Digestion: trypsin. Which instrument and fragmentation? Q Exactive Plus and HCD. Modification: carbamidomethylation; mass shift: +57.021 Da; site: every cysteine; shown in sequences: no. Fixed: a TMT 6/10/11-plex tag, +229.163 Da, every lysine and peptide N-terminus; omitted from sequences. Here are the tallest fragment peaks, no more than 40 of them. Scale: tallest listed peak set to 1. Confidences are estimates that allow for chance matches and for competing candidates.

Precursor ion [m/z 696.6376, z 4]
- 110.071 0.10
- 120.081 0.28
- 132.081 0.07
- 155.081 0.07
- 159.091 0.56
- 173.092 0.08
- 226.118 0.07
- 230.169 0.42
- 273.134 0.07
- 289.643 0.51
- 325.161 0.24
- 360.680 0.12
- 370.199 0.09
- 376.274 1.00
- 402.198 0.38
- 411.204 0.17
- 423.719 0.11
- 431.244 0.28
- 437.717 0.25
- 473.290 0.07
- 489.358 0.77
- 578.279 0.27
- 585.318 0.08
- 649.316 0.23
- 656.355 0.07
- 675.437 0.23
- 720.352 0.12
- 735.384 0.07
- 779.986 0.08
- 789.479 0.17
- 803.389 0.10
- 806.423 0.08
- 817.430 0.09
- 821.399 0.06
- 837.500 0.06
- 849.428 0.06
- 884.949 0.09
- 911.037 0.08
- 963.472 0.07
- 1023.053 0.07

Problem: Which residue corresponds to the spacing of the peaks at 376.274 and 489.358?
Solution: The peaks are 113.084 apart, matching leucine or isoleucine (L/I) with residue mass 113.084.

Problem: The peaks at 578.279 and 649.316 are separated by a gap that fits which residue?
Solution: Delta = 71.037; match: alanine (A) (residue mass 71.037).

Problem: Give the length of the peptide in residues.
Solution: Its length is 19 residues.

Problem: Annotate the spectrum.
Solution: 120.081: Imm-F | 155.081: int. AT-H2O | 159.091: Imm-W | 173.092: int. AT | 230.169: whole tag | 376.274: y1 | 431.244: b2 | 473.290: int. N(+0.98)K | 489.358: y2 | 578.279: b3 | 585.318: b4-CH4SO | 649.316: b4 | 656.355: b5-CH4SO | 675.437: y3 | 720.352: b5 | 735.384: int. FN(+0.98)KD | 779.986: y9^2 | 789.479: y4 | 803.389: b6-H2O | 821.399: b6 | 837.500: y10^2 | 849.428: b12^2 | 884.949: b13^2 | 911.037: y11^2 | 963.472: b8

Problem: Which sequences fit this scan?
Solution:
1) SNM(+15.99)AATAAFN(+0.98)KDALLNWLK (confidence 99%)

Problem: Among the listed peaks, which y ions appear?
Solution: y1, y2, y3, y4, y9, y10 and y11.